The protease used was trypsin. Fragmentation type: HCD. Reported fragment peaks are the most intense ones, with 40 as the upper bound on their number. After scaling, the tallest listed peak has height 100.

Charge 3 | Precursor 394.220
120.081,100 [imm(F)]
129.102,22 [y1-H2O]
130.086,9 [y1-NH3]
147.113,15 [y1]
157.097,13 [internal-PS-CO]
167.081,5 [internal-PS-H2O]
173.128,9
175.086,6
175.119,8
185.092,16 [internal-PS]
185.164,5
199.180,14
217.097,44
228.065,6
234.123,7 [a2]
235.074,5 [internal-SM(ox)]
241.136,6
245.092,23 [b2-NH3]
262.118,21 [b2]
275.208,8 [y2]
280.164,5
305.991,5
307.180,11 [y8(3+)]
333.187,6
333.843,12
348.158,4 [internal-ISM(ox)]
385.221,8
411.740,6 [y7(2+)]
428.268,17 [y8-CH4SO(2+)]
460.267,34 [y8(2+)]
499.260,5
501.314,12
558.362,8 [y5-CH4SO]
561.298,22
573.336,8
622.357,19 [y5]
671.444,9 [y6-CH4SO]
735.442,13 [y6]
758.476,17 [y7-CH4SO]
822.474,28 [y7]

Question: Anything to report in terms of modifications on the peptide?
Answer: Yes. Modification(s): oxidation on M7.

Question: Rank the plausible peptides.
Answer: FNPSISM(ox)IKK (90%)